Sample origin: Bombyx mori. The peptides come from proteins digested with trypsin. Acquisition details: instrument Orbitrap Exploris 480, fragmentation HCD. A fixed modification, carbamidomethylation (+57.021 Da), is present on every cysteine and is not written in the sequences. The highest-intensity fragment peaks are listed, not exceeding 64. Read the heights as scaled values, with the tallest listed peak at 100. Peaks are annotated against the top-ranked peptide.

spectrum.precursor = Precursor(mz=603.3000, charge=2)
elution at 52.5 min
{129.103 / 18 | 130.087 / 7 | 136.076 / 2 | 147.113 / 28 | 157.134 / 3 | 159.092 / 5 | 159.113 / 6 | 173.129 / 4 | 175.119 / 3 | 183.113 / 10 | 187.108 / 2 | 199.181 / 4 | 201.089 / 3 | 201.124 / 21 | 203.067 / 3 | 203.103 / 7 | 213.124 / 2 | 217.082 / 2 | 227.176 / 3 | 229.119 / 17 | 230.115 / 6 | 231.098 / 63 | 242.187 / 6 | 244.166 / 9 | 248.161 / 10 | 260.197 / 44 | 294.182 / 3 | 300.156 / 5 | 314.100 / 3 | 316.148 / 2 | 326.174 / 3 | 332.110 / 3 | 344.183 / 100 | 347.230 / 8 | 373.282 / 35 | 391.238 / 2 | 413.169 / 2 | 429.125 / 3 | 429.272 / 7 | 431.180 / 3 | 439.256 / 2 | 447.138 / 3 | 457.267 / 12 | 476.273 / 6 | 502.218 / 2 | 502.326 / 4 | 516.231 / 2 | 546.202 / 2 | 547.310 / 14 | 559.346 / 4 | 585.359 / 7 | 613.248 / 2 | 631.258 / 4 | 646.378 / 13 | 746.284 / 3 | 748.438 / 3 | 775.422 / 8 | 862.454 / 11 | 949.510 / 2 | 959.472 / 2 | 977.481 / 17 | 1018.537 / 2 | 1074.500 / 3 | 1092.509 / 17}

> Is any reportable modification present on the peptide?
No.

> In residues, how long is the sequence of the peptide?
Peptide length = 11 residues.

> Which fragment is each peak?
147.113 = y1 +K, 248.161 = y2 +T, 347.230 = y3 +V, 476.273 = y4 +E, 547.310 = y5 +A, 646.378 = y6 +V, 775.422 = y7 +E, 862.454 = y8 +S, 977.481 = y9 +D, 1092.509 = y10 +D, 229.119 = b2 +LD, 431.180 = b4 +DS, 129.103 = y1-H2O, 130.087 = y1-NH3, 959.472 = y9-H2O, 1074.500 = y10-H2O, 413.169 = b4-H2O, 201.124 = a2, 316.148 = a3, 300.156 = int(EVA), 314.100 = int(DSE-H2O), 332.110 = int(DSE), 447.138 = int(DDSE)

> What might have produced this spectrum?
LDDSEVAEVTK
Estimated confidence: confident
Competing matches: none

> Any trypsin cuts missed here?
No.

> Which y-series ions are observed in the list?
y1, y2, y3, y4, y5, y6, y7, y8, y9 and y10.